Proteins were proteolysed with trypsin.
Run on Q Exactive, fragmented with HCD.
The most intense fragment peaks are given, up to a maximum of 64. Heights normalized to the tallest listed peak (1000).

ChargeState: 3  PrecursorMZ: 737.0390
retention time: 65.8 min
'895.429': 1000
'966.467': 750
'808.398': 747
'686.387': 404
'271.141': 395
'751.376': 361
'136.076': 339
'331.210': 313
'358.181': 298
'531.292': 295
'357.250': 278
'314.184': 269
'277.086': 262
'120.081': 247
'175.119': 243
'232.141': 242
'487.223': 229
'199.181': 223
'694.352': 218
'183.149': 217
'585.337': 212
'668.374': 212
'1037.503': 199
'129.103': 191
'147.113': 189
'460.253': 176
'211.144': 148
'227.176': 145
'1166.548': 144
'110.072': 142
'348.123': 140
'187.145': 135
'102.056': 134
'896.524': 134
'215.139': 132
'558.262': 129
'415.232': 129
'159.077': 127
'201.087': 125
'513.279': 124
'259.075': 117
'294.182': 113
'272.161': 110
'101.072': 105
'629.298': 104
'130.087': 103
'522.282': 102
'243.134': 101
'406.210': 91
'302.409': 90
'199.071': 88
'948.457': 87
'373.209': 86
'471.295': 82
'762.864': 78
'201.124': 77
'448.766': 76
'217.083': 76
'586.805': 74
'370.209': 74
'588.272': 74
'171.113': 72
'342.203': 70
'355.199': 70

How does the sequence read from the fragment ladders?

Precursor m/z 737.0390 at 3+ works out to 2208.095 Da neutral mass.

y series, read from the C-terminus, starting from water plus a proton (19.018):
y1 175.119: +156.101 = R
y2 232.141: +57.022 = G
y3 331.210: +99.069 = V
y4 460.253: +129.043 = E
y5 531.292: +71.039 = A
y6 694.352: +163.060 = Y
y7 751.376: +57.024 = G
y8 808.398: +57.022 = G
y9 895.429: +87.031 = S
y10 966.467: +71.038 = A
y11 1037.503: +71.036 = A
y12 1166.548: +129.045 = E
What is left from the last y ion to MH+: 1042.55 = unidentified residues

Starting from a proton (1.007), the b series reads from the N-terminus:
b 314.184: +313.177 = unidentified residues
b 415.232: +101.048 = T
b 585.337: +170.105 = possibly A + V, or G + L/I
b 686.387: +101.050 = T
b 896.524: +210.137 = possibly L/I + P

From b 896.524, y 1166.548 and the neutral mass: 147.04 = M(+15.99)

So far the sequence reads <313.177>T<170.105>T<210.137>M[Oxidation]EAASGGYAEVGR, with masses in place of the unread parts.

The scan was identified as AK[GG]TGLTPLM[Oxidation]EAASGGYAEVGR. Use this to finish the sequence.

313.177 Da is AK[GG], whose residues add up to 313.175.
170.105 Da is GL, whose residues add up to 170.106.
210.137 Da is PL, whose residues add up to 210.137.
Whole peptide: calculated 2208.084 Da, measured 2208.095.

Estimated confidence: 0.99
Ions assigned: {"imm(E)": 102.056, "imm(Y)": 136.076, "internal TG": 159.077, "internal GL": 171.113, "y1": 175.119, "internal PL-28": 183.149, "internal LT-28": 187.145, "internal EA": 201.087, "internal PL": 211.144, "internal LT": 215.139, "y2": 232.141, "internal M[Oxidation]E-18": 259.075, "internal TGL": 272.161, "internal M[Oxidation]E": 277.086, "b2": 314.184, "y3": 331.210, "internal M[Oxidation]EA": 348.123, "internal PLM[Oxidation]": 358.181, "internal TGLT": 373.209, "b3": 415.232, "b8^2+": 448.766, "y4": 460.253, "internal PLM[Oxidation]E": 487.223, "y5-18": 513.279, "b9^2+": 522.282, "y5": 531.292, "internal PLM[Oxidation]EA": 558.262, "b5": 585.337, "b10^2+": 586.805, "internal PLM[Oxidation]EAA": 629.298, "b6-18": 668.374, "b6": 686.387, "y6": 694.352, "y7": 751.376, "y8": 808.398, "y9": 895.429, "b8": 896.524, "y19^2+": 948.457, "y10": 966.467, "y11": 1037.503, "y12": 1166.548}